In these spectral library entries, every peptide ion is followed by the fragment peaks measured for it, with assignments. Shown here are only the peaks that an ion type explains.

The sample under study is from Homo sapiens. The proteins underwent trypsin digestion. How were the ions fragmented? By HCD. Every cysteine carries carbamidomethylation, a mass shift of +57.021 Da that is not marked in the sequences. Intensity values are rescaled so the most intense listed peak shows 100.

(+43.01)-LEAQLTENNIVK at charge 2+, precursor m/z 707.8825
```text
• 129.1022 / 100.00 = a1
• 130.0862 / 21.42 = y1-NH3
• 147.1128 / 34.94 = y1
• 157.0972 / 70.41 = b1
• 197.1284 / 9.76 = internal LT-H2O
• 200.1029 / 25.73 = internal AQ
• 200.1393 / 45.70 = internal NI-CO
• 213.0870 / 10.83 = internal TE-H2O
• 215.1390 / 21.66 = internal LT
• 228.1339 / 13.06 = internal NI
• 229.0930 / 9.59 = internal NN
• 231.0978 / 5.01 = internal TE
• 242.1506 / 5.70 = internal QL
• 244.0934 / 5.38 = internal EN
• 246.1810 / 23.30 = y2
• 258.1451 / 4.78 = a2
• 286.1396 / 86.87 = b2
• 311.1347 / 20.53 = internal EAQ-H2O
• 313.1878 / 5.70 = internal AQL
• 329.1453 / 16.15 = internal EAQ
• 342.1765 / 9.91 = internal NNI
• 357.1767 / 39.50 = b3
• 358.1353 / 7.15 = internal ENN
• 359.2656 / 6.55 = y3
• 442.2292 / 8.88 = internal EAQL
• 459.1836 / 17.66 = internal TENN
• 471.2203 / 5.55 = internal ENNI
• 473.3081 / 10.35 = y4
• 485.2360 / 6.99 = b4
• 570.3272 / 5.44 = y5-NH3
• 587.3505 / 20.42 = y5
• 598.3179 / 5.91 = b5
• 698.3856 / 4.43 = y6-H2O
• 716.3942 / 13.17 = y6
• 817.4406 / 65.62 = y7
• 912.5144 / 7.07 = y8-H2O
• 913.5051 / 5.28 = y8-NH3
• 930.5242 / 45.51 = y8
• 1041.5524 / 12.05 = y9-NH3
• 1058.5834 / 9.17 = y9
• 1129.6257 / 11.83 = y10
• 1258.6700 / 4.84 = y11
```
Confidence in the match: 0.99

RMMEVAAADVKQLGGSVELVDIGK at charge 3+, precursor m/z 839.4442
```text
• 129.1024 / 45.66 = y1-H2O
• 130.0864 / 4.16 = y1-NH3
• 147.1127 / 7.20 = y1
• 186.1238 / 5.50 = y2-H2O
• 187.1092 / 3.04 = y2-NH3
• 204.1344 / 27.39 = y2
• 214.1541 / 3.67 = internal QL-CO
• 228.1706 / 5.27 = internal VK
• 229.1199 / 2.70 = internal EV
• 242.1498 / 3.72 = internal QL
• 258.1085 / 4.03 = internal AAD
• 317.2183 / 24.62 = y3
• 328.1883 / 2.70 = internal LVD
• 356.2291 / 2.52 = internal VKQ
• 370.2444 / 4.07 = internal KQL
• 395.1913 / 6.78 = b7++
• 430.7083 / 4.94 = b8++
• 432.2453 / 24.12 = y4
• 457.2314 / 3.14 = internal ELVD
• 531.3140 / 8.93 = y5
• 548.2304 / 7.67 = b4
• 644.3962 / 8.48 = y6
• 647.2988 / 10.26 = b5
• 648.8641 / 5.35 = y13-H2O++
• 656.8293 / 18.73 = b12-H2O++
• 657.3297 / 19.91 = b12-NH3++
• 665.8341 / 26.21 = b12++
• 713.8700 / 3.77 = b13-NH3++
• 714.3661 / 4.21 = b13-NH3++ M+1
• 718.3368 / 17.10 = b6
• 721.9156 / 11.46 = y14++
• 722.3813 / 21.17 = b13++
• 750.8902 / 3.33 = b14++
• 751.3862 / 4.64 = b14++ M+1
• 755.4301 / 2.65 = y7-H2O
• 762.9416 / 2.71 = y15-NH3++
• 771.4525 / 12.56 = y15++
• 773.4432 / 8.95 = y7
• 789.3763 / 16.66 = b7
• 822.9061 / 3.49 = b16++
• 833.7733 / 11.18 = prec-NH3+++
• 860.4128 / 14.08 = b8
• 863.9451 / 2.46 = b17-NH3++
• 872.5059 / 4.18 = y8
• 928.4651 / 3.03 = b18-NH3++
• 936.9704 / 8.47 = b18++
• 937.4686 / 11.76 = b18++ M+1
• 958.4075 / 5.83 = b9-NH3
• 975.4380 / 100.00 = b9
• 993.5078 / 5.31 = b19++
• 1016.5622 / 13.11 = y10
• 1043.0441 / 2.31 = b20++
• 1043.5393 / 4.68 = b20++ M+1
• 1073.5836 / 52.50 = y11
• 1074.5173 / 60.54 = b10
• 1100.5612 / 15.77 = b21++
• 1186.6674 / 30.43 = y12
• 1202.6002 / 20.83 = b11
• 1296.7202 / 4.09 = y13-H2O
• 1297.7014 / 12.73 = y13-NH3
• 1314.7234 / 14.22 = y13
• 1442.8126 / 4.15 = y14
```
Confidence in the match: 0.99

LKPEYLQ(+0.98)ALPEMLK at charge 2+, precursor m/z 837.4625
```text
• 129.1020 / 100.00 = y1-H2O
• 136.0754 / 7.14 = immonium Y
• 147.1129 / 5.47 = y1
• 199.1080 / 12.18 = internal PE-CO
• 227.1017 / 28.64 = internal PE
• 242.1864 / 21.02 = b2
• 243.1330 / 3.21 = internal LQ(+0.98)
• 260.1966 / 3.42 = y2
• 277.1545 / 3.45 = internal YL
• 390.1620 / 25.10 = internal PEY
• 391.2361 / 4.00 = y3
• 503.2505 / 14.00 = y4-NH3
• 617.3336 / 41.92 = y5
• 632.2933 / 6.17 = internal PEYLQ(+0.98)
• 703.3256 / 7.50 = internal PEYLQ(+0.98)A
• 716.8711 / 40.55 = y12++
• 717.3738 / 40.70 = y12++ M+1
• 730.4105 / 11.80 = y6
• 801.4520 / 20.81 = y7
• 930.4953 / 14.29 = y8
• 1043.5758 / 17.20 = y9
• 1206.6416 / 22.92 = y10
• 1432.7424 / 56.88 = y12
```
Confidence in the match: 0.99